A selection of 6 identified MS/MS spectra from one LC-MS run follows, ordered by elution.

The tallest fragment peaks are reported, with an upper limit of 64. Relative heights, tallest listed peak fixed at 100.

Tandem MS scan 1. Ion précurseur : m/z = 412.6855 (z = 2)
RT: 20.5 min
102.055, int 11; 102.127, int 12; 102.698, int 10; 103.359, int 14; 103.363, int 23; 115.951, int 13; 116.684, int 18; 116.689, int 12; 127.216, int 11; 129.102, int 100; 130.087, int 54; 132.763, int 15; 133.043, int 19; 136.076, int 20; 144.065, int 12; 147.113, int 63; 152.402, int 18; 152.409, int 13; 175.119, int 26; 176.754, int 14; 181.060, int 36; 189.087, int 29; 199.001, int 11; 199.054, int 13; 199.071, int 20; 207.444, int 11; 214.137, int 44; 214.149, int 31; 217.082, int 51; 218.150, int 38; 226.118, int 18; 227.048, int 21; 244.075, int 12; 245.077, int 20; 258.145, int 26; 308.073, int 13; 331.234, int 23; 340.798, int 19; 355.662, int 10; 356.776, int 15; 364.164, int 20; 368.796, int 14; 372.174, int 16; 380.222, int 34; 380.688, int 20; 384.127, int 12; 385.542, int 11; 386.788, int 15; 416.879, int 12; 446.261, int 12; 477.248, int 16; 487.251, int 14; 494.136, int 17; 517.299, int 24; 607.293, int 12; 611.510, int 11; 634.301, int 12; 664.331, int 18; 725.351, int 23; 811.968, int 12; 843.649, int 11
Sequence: C[+57.0215]M[+15.9949]ADIAK, confident
Peak identities:
129.102 → y1-H2O
130.087 → y1-NH3
133.043 → a1
147.113 → y1
218.150 → y2
244.075 → b2-CH4SO
308.073 → b2
331.234 → y3
380.688 → prec-CH4SO^2
446.261 → y4
494.136 → b4
517.299 → y5
664.331 → y6

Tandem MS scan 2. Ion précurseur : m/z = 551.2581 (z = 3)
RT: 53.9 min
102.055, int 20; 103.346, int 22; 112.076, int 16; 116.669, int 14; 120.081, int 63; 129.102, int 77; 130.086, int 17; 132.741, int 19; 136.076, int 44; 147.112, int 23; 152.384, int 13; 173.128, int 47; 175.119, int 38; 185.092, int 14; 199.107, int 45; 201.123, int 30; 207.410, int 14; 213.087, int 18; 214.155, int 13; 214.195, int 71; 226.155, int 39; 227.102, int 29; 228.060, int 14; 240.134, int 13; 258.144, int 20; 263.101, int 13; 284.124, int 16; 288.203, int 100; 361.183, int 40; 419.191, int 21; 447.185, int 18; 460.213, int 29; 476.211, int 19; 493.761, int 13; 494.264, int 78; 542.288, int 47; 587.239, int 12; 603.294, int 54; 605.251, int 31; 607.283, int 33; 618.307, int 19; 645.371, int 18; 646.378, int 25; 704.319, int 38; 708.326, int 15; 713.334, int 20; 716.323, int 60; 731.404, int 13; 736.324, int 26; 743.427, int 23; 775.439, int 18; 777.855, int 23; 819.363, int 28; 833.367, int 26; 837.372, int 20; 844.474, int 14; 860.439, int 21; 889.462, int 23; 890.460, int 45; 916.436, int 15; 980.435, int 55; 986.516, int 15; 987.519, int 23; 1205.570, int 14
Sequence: TRSDFETVYNYEK, confident
Peak identities:
102.055 → immonium E
120.081 → immonium F
129.102 → y1-H2O
130.086 → y1-NH3
136.076 → immonium Y
147.112 → y1
258.144 → y2-H2O
419.191 → b7^2
460.213 → b4
607.283 → b5
708.326 → a6
716.323 → y5
736.324 → b6
819.363 → b7-H2O
837.372 → b7
916.436 → y7

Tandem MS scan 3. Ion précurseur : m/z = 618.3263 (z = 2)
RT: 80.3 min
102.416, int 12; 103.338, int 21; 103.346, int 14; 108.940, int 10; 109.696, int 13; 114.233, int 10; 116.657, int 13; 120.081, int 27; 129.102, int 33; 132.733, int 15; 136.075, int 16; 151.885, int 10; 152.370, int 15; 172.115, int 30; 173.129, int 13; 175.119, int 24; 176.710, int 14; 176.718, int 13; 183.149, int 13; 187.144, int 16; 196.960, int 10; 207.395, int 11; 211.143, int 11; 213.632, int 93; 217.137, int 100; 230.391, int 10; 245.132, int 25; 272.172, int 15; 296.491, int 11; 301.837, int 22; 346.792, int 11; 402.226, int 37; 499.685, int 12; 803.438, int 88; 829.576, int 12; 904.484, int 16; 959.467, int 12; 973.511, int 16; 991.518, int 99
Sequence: MISTPSSFIPR, confident
Peak identities:
120.081 → immonium F
175.119 → y1
183.149 → internal IP-CO
211.143 → internal IP
217.137 → a2
245.132 → b2
272.172 → y2
402.226 → y7^2
803.438 → y7
904.484 → y8
973.511 → y9-H2O
991.518 → y9

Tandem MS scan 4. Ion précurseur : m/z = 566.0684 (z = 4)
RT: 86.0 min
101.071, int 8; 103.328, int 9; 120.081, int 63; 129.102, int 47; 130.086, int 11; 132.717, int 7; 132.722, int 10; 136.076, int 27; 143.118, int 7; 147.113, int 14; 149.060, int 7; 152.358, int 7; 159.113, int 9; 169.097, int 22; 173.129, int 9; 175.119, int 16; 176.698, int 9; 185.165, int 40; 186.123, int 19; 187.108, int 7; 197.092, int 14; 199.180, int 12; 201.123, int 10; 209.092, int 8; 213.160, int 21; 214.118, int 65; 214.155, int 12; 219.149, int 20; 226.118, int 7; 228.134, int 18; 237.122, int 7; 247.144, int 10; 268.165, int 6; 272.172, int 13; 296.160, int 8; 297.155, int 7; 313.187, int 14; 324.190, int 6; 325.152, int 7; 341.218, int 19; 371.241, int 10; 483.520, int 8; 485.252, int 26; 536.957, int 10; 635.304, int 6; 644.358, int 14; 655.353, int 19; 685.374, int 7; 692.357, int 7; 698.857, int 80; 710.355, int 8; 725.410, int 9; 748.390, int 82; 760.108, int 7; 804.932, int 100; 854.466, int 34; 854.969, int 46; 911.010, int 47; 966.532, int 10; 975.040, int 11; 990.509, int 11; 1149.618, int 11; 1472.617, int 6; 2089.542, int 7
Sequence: VNVQLVLVSYRPEQQHPVR, confident
Peak identities:
101.071 → immonium Q
136.076 → immonium Y
159.113 → internal VS-CO
169.097 → internal VS-H2O
175.119 → y1
185.165 → internal LV-CO
186.123 → y3^2
187.108 → internal VS
197.092 → b2-NH3
213.160 → internal LV
214.118 → b2
228.134 → internal VQ
296.160 → b3-NH3
313.187 → b3
341.218 → internal VQL
371.241 → y3
536.957 → y13^3
698.857 → y11^2
748.390 → y12^2
804.932 → y13^2
854.466 → y14^2
854.969 → y14^2 isotope
911.010 → y15^2
966.532 → y16-NH3^2
975.040 → y16^2
990.509 → y8

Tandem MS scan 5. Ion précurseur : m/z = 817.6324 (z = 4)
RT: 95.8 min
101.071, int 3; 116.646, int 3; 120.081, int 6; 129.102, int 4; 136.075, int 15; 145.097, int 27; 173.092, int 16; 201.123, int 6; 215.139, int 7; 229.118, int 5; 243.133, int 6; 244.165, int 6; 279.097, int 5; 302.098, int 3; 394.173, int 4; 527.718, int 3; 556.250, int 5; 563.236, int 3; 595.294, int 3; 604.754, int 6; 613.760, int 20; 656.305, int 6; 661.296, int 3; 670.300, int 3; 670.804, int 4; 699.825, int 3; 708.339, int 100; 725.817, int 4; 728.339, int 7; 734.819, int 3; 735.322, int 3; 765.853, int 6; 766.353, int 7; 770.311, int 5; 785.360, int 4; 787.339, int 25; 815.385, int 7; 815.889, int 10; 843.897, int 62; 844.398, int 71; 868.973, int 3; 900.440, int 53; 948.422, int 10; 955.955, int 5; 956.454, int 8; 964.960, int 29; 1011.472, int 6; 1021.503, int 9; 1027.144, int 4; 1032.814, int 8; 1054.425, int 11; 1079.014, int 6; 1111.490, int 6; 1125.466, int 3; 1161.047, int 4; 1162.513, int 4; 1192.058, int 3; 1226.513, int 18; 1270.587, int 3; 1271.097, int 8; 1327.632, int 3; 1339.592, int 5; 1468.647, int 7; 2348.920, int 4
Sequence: TAGTM[+15.9949]HIGYYDLELGVDPERFVPPREC[+57.0215]E, confident
Peak identities:
120.081 → immonium F
136.075 → immonium Y
145.097 → a2
173.092 → b2
201.123 → internal DL-CO
215.139 → internal LE-CO
229.118 → internal DL
243.133 → internal LE
279.097 → internal YD
394.173 → y6^2
556.250 → b10^2
595.294 → y9^2
604.754 → b11-H2O^2
613.760 → b11^2
661.296 → b12-H2O^2
670.300 → b12^2
670.804 → b12^2 isotope
699.825 → y11-NH3^2
708.339 → y11^2
725.817 → b13-H2O^2
728.339 → b7
734.819 → b13^2
735.322 → b13^2 isotope
765.853 → y12^2
766.353 → y12^2 isotope
770.311 → y6-NH3
785.360 → b8
787.339 → y6
815.385 → y13^2
815.889 → y13^2 isotope
843.897 → y14^2
844.398 → y14^2 isotope
900.440 → y15^2
948.422 → b9
955.955 → y16-H2O^2
956.454 → y16-NH3^2
964.960 → y16^2
1021.503 → y17^2
1079.014 → y18^2
1111.490 → b10
1162.513 → b11-CH4SO
1226.513 → b11
1270.587 → y21^2
1271.097 → y21^2 isotope
1339.592 → b12
1468.647 → b13

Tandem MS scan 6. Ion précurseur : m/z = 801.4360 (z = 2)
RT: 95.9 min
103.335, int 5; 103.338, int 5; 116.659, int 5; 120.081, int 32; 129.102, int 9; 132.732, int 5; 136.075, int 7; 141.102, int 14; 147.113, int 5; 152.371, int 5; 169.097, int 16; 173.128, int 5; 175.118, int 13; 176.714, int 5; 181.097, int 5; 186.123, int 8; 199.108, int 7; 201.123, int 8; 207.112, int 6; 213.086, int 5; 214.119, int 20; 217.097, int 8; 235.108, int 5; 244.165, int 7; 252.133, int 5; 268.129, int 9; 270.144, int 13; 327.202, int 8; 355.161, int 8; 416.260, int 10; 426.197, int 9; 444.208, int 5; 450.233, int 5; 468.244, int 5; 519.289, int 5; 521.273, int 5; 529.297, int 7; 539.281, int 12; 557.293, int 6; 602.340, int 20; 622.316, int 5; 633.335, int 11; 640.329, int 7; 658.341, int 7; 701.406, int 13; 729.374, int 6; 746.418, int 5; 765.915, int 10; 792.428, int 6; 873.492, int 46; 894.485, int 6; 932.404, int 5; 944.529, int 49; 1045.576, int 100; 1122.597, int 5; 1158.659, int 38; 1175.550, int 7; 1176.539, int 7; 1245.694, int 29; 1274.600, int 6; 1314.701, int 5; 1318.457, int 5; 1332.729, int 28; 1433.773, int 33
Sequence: APTSSLTAATVWGALR, confident
Peak identities:
141.102 → a2
169.097 → b2
173.128 → internal SL-CO
175.118 → y1
181.097 → internal PT-H2O
199.108 → internal PT
201.123 → internal SL
252.133 → b3-H2O
270.144 → b3
416.260 → y4
426.197 → b5-H2O
444.208 → b5
529.297 → a6
539.281 → b6-H2O
557.293 → b6
602.340 → y5
640.329 → b7-H2O
658.341 → b7
701.406 → y6
729.374 → b8
765.915 → y15^2
792.428 → prec-H2O^2
873.492 → y8
944.529 → y9
1045.576 → y10
1158.659 → y11
1245.694 → y12
1332.729 → y13
1433.773 → y14

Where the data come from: Biological source: Stylophora pistillata. Recorded for this sample: material: skeleton (cleaned skeletal powder); treatment: BS3 cross-linking; extract: EDTA-soluble skeletal organic matrix. The peptides come from proteins digested with trypsin. For these measurements the instrument was Q Exactive HF.